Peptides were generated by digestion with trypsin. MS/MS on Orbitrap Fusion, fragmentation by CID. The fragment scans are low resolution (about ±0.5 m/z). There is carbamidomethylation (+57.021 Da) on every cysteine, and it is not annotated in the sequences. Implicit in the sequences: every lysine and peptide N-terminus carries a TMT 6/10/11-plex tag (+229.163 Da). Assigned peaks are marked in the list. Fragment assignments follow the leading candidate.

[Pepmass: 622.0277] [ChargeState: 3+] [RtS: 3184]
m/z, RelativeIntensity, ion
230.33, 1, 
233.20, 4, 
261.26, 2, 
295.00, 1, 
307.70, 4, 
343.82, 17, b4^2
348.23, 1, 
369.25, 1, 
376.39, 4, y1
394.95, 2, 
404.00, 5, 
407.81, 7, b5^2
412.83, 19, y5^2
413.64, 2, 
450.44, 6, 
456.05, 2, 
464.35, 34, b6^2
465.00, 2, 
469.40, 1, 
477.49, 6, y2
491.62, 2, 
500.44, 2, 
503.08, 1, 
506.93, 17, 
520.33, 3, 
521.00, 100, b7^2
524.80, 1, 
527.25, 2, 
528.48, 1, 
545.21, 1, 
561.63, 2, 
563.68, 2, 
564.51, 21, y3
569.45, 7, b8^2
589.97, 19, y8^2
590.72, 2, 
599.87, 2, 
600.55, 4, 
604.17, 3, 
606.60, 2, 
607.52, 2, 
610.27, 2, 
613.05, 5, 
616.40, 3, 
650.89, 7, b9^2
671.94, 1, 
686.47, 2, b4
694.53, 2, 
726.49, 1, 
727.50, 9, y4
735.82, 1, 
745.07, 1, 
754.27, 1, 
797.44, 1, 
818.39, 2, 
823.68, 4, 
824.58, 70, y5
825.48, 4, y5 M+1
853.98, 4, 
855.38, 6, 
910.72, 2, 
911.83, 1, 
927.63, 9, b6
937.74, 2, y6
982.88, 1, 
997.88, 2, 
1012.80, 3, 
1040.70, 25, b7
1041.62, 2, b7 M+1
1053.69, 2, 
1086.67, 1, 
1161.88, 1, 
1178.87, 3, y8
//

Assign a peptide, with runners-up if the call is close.
1) QRGDQLIPYSTK (high)

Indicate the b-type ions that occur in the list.
b4, b5, b6, b7, b8 and b9.